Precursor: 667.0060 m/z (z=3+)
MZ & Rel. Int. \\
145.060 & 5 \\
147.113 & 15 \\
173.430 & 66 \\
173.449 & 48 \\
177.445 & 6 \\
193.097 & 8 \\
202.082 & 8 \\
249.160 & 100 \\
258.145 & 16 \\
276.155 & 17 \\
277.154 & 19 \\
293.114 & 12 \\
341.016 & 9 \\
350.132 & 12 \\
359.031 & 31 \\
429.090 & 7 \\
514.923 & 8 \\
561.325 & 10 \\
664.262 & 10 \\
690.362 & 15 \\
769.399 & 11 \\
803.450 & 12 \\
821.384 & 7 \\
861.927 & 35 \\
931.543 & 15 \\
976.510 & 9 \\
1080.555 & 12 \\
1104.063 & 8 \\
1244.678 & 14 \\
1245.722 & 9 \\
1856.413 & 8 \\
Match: YLGEYENAQKIETALEK - confident
Formula: C89H139N21O31; Precursor mass error: +0.8 ppm; Protein: Isocitrate dehydrogenase NAD-dependent (icd, Q18A33); Protein positions: 285-301; Organism: Clostridioides difficile; Neutral mass: 1997.996 Da
Annotated peaks: 147.11 y1 | 249.16 a2 | 258.15 y2-H2O | 276.16 y2 | 277.15 b2 | 293.11 internal-EY | 350.13 internal-GEY | 561.33 y5 | 690.36 y6 | 803.45 y7 | 861.93 y15²⁺ | 931.54 y8 | 1244.68 y11

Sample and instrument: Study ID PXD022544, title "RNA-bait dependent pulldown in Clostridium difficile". Sample organism: Clostridioides difficile 630. Experimental condition: strain: 630; material: cell lysate; extract: RNA-bait pull-down eluate (streptavidin beads). Cleaved with trypsin. The instrument in this experiment was Orbitrap Fusion; ions were fragmented by HCD.